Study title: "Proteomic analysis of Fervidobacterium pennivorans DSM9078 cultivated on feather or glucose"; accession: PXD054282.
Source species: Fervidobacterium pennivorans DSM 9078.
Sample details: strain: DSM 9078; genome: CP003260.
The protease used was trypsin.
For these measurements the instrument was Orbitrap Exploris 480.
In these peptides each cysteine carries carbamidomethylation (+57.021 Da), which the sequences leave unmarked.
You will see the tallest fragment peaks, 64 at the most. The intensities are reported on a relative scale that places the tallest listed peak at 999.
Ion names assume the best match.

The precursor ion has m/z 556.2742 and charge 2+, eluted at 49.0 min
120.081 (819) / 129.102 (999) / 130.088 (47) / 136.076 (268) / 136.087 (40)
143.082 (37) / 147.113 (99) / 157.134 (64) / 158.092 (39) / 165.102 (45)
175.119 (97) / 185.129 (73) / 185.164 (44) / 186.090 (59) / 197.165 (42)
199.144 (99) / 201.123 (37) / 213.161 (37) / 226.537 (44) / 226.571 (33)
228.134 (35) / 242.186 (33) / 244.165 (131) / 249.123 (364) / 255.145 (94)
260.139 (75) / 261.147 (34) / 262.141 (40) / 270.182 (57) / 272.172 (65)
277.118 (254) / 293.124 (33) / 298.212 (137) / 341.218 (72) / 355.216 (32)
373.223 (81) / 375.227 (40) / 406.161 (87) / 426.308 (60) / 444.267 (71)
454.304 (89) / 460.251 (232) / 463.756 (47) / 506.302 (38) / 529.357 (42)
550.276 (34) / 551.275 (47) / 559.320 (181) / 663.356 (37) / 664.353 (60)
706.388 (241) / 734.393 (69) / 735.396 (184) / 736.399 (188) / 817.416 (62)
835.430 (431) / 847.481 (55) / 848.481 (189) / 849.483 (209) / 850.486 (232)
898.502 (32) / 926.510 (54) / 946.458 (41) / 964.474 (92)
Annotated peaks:
120.081	imm. F
835.430	y7
249.123	a2
277.118	b2
706.388	y6
460.251	y4
559.320	y5
175.119	y1
255.145	y2-17
964.474	y8
406.161	b3
373.223	y3
272.172	y2
817.416	y7-18
946.458	y8-18
158.092	y1-17
Possible sequences:
* FQ[+0.9840]EFVSTPR - very strong, 99%
Modifications: deamidation on Q2; Calculated mass: 1110.5346 Da; Mass error: -0.7 ppm; Source protein: ABC-type dipeptide transport system, periplasmic component (Ferpe_0761, H9UBI5); Organism: Fervidobacterium pennivorans; Neutral mass: 1110.534 Da; Residues the ladder does not order: none